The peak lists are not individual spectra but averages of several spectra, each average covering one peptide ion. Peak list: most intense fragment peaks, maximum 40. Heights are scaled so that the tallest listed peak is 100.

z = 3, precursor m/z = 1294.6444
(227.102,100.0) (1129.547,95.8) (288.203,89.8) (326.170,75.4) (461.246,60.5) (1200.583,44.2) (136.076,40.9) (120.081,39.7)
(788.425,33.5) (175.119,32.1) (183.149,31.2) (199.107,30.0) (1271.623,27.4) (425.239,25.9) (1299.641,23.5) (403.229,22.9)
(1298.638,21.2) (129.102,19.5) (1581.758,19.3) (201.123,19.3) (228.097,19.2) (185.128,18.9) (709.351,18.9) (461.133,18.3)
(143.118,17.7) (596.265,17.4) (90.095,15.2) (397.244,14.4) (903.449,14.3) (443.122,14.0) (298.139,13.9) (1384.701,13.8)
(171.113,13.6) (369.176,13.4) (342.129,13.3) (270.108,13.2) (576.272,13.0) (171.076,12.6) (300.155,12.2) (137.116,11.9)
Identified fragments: 175.119 -> y1 +R | 461.246 -> y4 +SAQ | 576.272 -> y5 +D | 788.425 -> y7 +LV | 903.449 -> y8 +D | 1129.547 -> y10 +PE | 1200.583 -> y11 +A | 1271.623 -> y12 +A | 1384.701 -> y13 +L | 461.133 -> b4 | 1298.638 -> b12 | 443.122 -> b4-H2O | 298.139 -> internal-APE | 326.170 -> internal-PEV | 342.129 -> internal-PED | 369.176 -> internal-AAPE | 425.239 -> internal-PEVV | 136.076 -> imm(Y) | 1299.641 -> b12 isotope
Best candidate: C[Pyro-carbamidomethyl]TDTLKGPLLESYEIC[Carbamidomethyl]PIPEVVLAAPEDLVDSAQR, probability 90%
Modified residues: cyclised carbamidomethylation on C1 and carbamidomethylation on C16
Calculated mass: 3880.9115 Da
Explained intensity: 52%
Bonds covered: 11 of 34
Protein: Hydrogenase-1 operon protein HyaF (hyaF, P19932)
Residues: 237-271
Order taken from the database: C1-T4, L5-S12, Y13-V22, P26-E27, L29-V30, S32-Q34

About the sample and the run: Biological source: Escherichia coli. The method of fragmentation was HCD.